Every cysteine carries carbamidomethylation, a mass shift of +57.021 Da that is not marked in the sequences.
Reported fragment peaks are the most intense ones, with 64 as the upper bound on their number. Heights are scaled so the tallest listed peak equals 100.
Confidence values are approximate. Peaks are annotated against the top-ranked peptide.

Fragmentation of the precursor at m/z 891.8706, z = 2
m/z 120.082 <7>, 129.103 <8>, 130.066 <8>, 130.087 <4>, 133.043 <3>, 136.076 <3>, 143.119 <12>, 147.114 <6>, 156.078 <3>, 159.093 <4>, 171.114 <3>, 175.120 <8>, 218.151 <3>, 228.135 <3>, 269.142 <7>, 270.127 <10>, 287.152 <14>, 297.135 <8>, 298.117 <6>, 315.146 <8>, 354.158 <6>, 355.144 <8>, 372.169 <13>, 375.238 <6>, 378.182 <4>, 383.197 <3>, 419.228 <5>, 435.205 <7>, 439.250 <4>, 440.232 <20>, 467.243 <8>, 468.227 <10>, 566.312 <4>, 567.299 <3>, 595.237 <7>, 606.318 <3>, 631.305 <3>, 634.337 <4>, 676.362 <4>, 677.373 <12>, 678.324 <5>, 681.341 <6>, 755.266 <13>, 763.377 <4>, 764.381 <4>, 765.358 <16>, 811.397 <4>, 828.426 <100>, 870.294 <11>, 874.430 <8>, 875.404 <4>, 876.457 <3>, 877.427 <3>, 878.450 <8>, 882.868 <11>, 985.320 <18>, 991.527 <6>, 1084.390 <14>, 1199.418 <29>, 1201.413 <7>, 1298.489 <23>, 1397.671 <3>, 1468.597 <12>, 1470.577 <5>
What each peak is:
  147.114 y1
  218.151 y2
  378.182 y3
  435.205 y4
  595.237 y5
  755.266 y6
  870.294 y7
  985.320 y8
  1084.390 y9
  1199.418 y10
  1298.489 y11
  1468.597 y13
  315.146 b2
  372.169 b3
  129.103 y1-H2O
  130.087 y1-NH3
  297.135 b2-H2O
  298.117 b2-NH3
  354.158 b3-H2O
  355.144 b3-NH3
  467.243 b4-H2O
  468.227 b4-NH3
  566.312 b5-H2O
  567.299 b5-NH3
  681.341 b6-H2O
  287.152 a2
  882.868 p-H2O++
  143.119 internal GI-CO
  171.114 internal GI
  133.043 imm. C(cam)
  159.093 imm. W
Potential peptides:
#1 QWGIVDVDDCCGCAK 99%
Mods: only the fixed ones
Explained intensity: 49%
Backbone bonds with an ion: 13 of 14
Neutral mass: 1781.727 Da

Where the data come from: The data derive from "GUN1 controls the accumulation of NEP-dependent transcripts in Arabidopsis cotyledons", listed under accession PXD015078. Sample species: Arabidopsis thaliana. Conditions of this sample: strain: Col-0; genotype: wild type; material: seedlings (cotyledons); treatment: lincomycin; time: 6 days after sowing; extract: soluble protein fraction. Enzyme: trypsin. Note that the instrument was Q Exactive.